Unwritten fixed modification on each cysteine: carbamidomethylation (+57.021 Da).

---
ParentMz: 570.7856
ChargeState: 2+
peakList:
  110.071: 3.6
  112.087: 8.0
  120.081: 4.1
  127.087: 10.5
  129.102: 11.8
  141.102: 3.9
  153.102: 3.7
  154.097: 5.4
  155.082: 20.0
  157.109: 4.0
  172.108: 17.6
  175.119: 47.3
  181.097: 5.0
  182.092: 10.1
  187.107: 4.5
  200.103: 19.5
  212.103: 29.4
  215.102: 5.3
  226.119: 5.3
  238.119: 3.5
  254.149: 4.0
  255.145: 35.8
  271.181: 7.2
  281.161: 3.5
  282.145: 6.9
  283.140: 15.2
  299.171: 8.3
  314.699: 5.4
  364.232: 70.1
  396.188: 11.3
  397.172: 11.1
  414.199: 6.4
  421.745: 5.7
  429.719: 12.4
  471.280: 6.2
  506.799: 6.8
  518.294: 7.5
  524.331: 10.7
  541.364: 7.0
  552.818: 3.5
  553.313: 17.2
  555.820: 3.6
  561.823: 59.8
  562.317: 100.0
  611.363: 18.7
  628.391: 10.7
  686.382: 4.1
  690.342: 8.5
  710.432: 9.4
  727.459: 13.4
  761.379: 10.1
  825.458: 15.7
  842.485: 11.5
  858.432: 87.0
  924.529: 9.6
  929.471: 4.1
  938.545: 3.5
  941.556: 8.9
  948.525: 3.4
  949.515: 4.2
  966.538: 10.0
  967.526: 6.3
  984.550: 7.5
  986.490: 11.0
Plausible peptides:
- GPGAPAGDELTR	confident
Elemental formula: C47H77N15O18
Cleavages seen: 7 of 11
Source protein: EMILIN-3 (EMILIN3, Q9NT22)
Position in protein: 411-422
Species: Homo sapiens
Assignments: 858.43 y8; 175.12 y1; 255.15 a4; 212.10 b3; 155.08 b2; 283.14 b4; 429.72 y8++; 986.49 y10; 127.09 a2; 761.38 y7; 690.34 y6; 112.09 imm(R-NH3); 518.29 y4; 226.12 PGA internal; 929.47 y9; 157.11 y1-H2O

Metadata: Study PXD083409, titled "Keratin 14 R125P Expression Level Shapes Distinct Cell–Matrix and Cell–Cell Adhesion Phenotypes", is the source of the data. Source species: Homo sapiens. Sample details: material: integrin adhesion complexes from keratinocytes; time: 72 h culture; extract: DTBP-crosslinked integrin adhesion complex isolation, in-gel trypsin digestion. Digested with trypsin. The mass spectrometer was Q Exactive HF.